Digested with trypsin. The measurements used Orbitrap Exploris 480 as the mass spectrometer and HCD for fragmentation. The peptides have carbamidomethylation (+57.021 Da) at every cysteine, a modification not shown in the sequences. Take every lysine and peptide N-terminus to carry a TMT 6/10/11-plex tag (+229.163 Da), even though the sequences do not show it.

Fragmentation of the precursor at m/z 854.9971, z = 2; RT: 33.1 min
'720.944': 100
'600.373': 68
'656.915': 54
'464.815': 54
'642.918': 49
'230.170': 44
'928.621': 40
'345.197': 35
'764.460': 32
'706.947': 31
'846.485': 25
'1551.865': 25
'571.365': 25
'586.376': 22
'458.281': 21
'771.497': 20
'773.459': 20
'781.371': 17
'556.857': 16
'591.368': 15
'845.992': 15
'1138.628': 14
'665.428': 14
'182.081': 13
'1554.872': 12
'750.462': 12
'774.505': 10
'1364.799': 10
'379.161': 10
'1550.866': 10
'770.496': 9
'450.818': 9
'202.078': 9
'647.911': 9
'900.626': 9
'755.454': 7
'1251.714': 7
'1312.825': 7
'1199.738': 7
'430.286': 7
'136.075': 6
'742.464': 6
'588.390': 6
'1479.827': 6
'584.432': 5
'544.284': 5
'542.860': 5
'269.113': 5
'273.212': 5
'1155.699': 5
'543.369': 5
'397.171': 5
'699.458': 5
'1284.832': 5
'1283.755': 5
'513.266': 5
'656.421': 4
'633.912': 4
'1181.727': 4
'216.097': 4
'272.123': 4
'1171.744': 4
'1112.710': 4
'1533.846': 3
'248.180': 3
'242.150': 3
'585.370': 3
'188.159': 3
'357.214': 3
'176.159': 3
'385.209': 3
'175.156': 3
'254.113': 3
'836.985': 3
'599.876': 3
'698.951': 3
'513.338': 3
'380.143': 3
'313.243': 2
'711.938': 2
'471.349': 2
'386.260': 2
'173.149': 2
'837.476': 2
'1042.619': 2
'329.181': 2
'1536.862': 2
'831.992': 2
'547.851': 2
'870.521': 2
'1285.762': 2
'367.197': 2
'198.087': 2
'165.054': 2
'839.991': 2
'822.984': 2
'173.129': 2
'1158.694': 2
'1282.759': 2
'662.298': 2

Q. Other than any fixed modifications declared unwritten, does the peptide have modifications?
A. No modifications to list.

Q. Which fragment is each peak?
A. 136.075 is imm. Y; 182.081 is y1; 198.087 is int(QS-18); 216.097 is int(QS); 230.170 is intact tag; 242.150 is int(IQ); 254.113 is int(PSS-18); 269.113 is y2; 272.123 is int(PSS); 329.181 is int(SIQ); 345.197 is b1; 379.161 is y3-18; 380.143 is y3-17; 385.209 is int(PSSI); 397.171 is y3; 430.286 is a2; 458.281 is b2; 471.349 is int(LK); 513.266 is int(PSSIQ); 513.338 is b5^2+; 543.369 is a3; 547.851 is b6-18^2+; 556.857 is b6^2+; 571.365 is b3; 584.432 is int(LLK); 591.368 is b7-18^2+; 600.373 is b7^2+; 647.911 is b8-18^2+; 656.915 is b8^2+; 711.938 is b9-18^2+; 720.944 is b9^2+; 755.454 is b10-18^2+; 764.460 is b10^2+; 781.371 is y7; 845.992 is precursor-18^2+; 846.485 is precursor-17^2+; 900.626 is a4; 928.621 is b4; 1112.710 is b6; 1138.628 is y8; 1171.744 is a7; 1181.727 is b7-18; 1199.738 is b7; 1251.714 is y9; 1284.832 is a8; 1312.825 is b8; 1364.799 is y10

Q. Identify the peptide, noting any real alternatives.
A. DLLKPSSIQSY
Confidence: 99%
Close rivals: none

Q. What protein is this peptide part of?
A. SusC/RagA family TonB-linked outer membrane protein (EG352_09540, A0AAD1DW75, Chryseobacterium indologenes), residues 231 to 241; it is shared, with other genes numbering 1.

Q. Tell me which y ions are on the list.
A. y1, y2, y3, y7, y8, y9 and y10.